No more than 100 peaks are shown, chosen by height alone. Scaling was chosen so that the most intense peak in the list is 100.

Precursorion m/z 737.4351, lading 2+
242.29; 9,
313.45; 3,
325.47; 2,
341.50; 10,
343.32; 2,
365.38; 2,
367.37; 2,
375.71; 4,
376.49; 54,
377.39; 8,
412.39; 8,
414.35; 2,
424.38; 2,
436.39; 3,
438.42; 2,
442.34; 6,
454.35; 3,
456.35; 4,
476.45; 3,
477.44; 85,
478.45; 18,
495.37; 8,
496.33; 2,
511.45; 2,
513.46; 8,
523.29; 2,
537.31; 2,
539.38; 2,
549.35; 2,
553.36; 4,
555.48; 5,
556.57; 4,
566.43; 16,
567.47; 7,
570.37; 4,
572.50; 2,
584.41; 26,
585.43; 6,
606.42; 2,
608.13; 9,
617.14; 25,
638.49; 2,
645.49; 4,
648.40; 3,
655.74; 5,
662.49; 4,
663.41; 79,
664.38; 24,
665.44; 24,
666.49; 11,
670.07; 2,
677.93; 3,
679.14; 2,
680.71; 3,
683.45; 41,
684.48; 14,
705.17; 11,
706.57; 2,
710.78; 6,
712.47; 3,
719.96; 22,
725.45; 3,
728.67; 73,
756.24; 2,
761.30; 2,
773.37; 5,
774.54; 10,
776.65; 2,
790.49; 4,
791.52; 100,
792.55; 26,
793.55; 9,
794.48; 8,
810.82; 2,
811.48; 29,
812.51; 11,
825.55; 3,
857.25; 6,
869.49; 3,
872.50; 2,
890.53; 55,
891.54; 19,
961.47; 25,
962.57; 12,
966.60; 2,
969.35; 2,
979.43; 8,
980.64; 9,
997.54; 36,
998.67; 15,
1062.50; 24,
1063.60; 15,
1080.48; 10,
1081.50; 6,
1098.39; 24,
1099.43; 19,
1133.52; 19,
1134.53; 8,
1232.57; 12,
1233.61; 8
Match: LQVATAVQWTK[TMT6plex] (confident, 99%)
Modifications: a TMT 6/10/11-plex tag on K11
Theoretical neutral mass: 1472.8554 Da
Precursor mass error: +0.2 ppm
Share of listed intensity explained: 80%
Cleavages seen: 9 of 10
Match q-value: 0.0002
Precursor neutral mass: 1472.856 Da
Order taken from the database: L1-Q2
Interpreted peaks: y4 = 791.52 | y2 = 477.44 | y3 = 663.41 | p-H2O++ = 728.67 | y5 = 890.53 | y1 = 376.49 | b7 = 683.45 | b9 = 997.54 | b8 = 811.48 | y4 isotope = 792.55 | b6 = 584.41 | y6 = 961.47 | y9++ = 617.14 | y7 = 1062.50 | y3 isotope = 664.38 | b10 = 1098.39 | b10 isotope = 1099.43 | y8 = 1133.52 | y5 isotope = 891.54 | y2 isotope = 478.45 | b6-H2O = 566.43 | y7 isotope = 1063.60 | b9 isotope = 998.67 | b7 isotope = 684.48 | y9 = 1232.57 | y6 isotope = 962.57 | b8 isotope = 812.51 | y4-NH3 = 774.54 | b10-H2O = 1080.48 | b2 = 242.29 | b9-NH3 = 980.64 | b4 = 412.39 | y1 isotope = 377.39 | y9 isotope = 1233.61 | b5 = 513.46 | y8 isotope = 1134.53 | b5-H2O = 495.37 | b6-H2O isotope = 567.47 | b6 isotope = 585.43 | y4-H2O = 773.37 | y3-H2O = 645.49 | y5-H2O = 872.50

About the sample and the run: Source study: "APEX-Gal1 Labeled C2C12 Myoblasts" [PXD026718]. Taxon: Mus musculus. The protein sample was treated with trypsin for digestion. The fragmentation method was CID, and the measurements were made on Orbitrap Fusion. Fragment tolerance: 0.5 m/z.